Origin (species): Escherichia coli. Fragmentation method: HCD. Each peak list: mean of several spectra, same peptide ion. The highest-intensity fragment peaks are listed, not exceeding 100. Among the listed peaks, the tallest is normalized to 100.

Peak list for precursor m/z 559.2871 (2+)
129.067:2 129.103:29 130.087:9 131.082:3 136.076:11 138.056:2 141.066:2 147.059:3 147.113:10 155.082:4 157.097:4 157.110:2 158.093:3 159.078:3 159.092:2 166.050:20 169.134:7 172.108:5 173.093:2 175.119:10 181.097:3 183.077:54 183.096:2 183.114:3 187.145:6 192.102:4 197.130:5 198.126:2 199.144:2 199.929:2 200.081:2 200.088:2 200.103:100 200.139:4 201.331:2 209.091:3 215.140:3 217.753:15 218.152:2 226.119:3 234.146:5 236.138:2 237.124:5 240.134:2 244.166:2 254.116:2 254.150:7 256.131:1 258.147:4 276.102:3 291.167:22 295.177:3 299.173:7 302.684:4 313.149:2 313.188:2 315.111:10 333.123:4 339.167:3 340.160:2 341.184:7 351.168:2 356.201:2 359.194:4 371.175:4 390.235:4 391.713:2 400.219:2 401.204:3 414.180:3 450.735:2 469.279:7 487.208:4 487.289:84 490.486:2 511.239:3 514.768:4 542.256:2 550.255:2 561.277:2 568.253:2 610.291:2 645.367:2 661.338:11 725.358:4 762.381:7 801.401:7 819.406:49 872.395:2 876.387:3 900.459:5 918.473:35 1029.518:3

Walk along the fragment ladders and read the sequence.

The precursor ion (m/z 559.2871, charge 2+) has a neutral mass of 1116.560 Da.

y ions in order from the C-terminus, measured from water plus a proton (19.018):
y1 147.113: +128.095 = K
y2 234.146: +87.033 = S
y3 291.167: +57.021 = G
y4 390.235: +99.068 = V
y5 487.289: +97.054 = P
y? 661.338: +174.049 = a mass that would fit A + C, or S + S
y? 762.381: +101.043 = T
y? 819.406: +57.025 = G
y? 918.473: +99.067 = V
MH+ minus the last y ion: 199.09 = a mass that would fit A + Q

b ladder (N-terminus first), start = proton (1.007):
b2 200.103: +199.096 = a mass that would fit A + Q
b3 299.173: +99.070 = V

These steps get as far as [gap 199.096]VGT[gap 174.049]PVGSK, leaving the gaps open.

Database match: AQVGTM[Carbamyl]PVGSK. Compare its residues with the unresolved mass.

AQ weighs 199.096, for the gap of 199.096.
M[Carbamyl] weighs 174.046, for the gap of 174.049.
Total: 1116.560 Da calculated, 1116.560 Da from the precursor.

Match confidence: 0.99
Ion assignments:
mz,ion
129.103,y1-18
130.087,y1-17
131.082,internal-GT-28
141.066,internal-GT-18
147.113,y1
157.097,internal-VG
159.078,internal-GT
169.134,internal-PV-28
172.108,a2
183.077,b2-17
197.130,internal-PV
200.103,b2
234.146,y2
240.134,internal-VGT-18
254.150,internal-PVG
258.147,internal-VGT
276.102,internal-TM[Carbamyl]
291.167,y3
299.173,b3
315.111,internal-GTM[Carbamyl]-18
333.123,internal-GTM[Carbamyl]
339.167,b4-17
341.184,internal-PVGS
371.175,internal-M[Carbamyl]PV
390.235,y4
401.204,y8-18^2
450.735,y9-18^2
469.279,y5-18
487.289,y5
514.768,y10-18^2
661.338,y6
762.381,y7
801.401,y8-18
819.406,y8
900.459,y9-18
918.473,y9